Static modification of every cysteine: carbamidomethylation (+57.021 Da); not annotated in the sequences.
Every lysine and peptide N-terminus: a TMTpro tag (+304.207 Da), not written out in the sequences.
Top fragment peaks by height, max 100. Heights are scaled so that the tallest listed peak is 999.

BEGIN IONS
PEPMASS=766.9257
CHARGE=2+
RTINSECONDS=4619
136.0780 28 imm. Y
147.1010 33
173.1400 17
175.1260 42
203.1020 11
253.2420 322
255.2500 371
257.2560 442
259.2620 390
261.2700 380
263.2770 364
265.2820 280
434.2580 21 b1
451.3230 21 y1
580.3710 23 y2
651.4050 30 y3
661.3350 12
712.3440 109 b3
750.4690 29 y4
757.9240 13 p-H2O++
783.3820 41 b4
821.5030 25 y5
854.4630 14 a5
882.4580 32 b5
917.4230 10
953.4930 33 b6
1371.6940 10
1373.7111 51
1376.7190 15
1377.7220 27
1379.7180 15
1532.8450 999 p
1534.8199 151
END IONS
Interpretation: EYDAVAEK, probability 0.90
Modifications: only the fixed ones
Chemical formula: C56[13C]14H111N11[15N]4O22
Error: -0.7 ppm
Share of listed intensity explained: 33%
Bonds covered: 6 of 7
Measured neutral mass: 1531.837 Da

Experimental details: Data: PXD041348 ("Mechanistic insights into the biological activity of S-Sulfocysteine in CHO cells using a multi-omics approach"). Organism: Cricetulus griseus. Digestion enzyme: trypsin. MS instrument: timsTOF Pro.